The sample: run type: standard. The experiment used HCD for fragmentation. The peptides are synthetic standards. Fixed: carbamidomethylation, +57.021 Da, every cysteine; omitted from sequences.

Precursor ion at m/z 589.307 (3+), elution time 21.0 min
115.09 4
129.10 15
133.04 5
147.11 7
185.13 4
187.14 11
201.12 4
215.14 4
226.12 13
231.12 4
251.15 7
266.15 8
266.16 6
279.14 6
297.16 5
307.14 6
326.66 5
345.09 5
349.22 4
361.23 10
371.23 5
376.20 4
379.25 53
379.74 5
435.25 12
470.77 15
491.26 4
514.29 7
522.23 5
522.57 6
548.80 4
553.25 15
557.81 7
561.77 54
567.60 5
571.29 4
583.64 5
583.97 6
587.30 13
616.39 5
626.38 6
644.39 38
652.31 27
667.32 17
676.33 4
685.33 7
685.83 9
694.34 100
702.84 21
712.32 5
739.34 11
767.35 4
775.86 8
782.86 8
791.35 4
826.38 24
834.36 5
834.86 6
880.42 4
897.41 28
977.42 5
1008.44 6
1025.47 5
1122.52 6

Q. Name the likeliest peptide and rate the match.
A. KHIPPAPQASSPTFCK
Certainty: high, 99%

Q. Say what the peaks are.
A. 694.34 [y(13)++] | 561.77 [y(10)++] | 379.25 [b(3)] | 644.39 [b(6)] | 897.41 [y(8)] | 652.31 [y(5)] | 826.38 [y(7)] | 129.10 [y(1)-H2O] | 553.25 [y(10)-NH3++] | 470.77 [b(9)++] | 226.12 [int. PQ] | 435.25 [b(8)++] | 739.34 [y(6)] | 361.23 [b(3)-H2O] | 685.83 [y(13)-NH3++] | 266.15 [int. PPA] | 514.29 [b(10)++] | 147.11 [y(1)] | 251.15 [int. HI] | 557.81 [b(11)++] | 685.33 [y(13)-H2O++] | 307.14 [y(2)] | 626.38 [b(6)-H2O] | 1122.52 [y(10)] | 1008.44 [y(9)-NH3] | 266.16 [b(2)] | 133.04 [immonium C(cam)] | 326.66 [y(5)++] | 1025.47 [y(9)] | 297.16 [int. APQ] | 371.23 [b(7)++] | 616.39 [a(6)] | 548.80 [b(11)-H2O++] | 491.26 [int. PPAPQ]

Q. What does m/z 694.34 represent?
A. That peak, m/z 694.34, is y(13)++: the last 13 residues (PPAPQASSPTFCK), charge 2+.

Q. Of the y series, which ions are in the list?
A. y1, y2, y5, y6, y7, y8, y9, y10 and y13.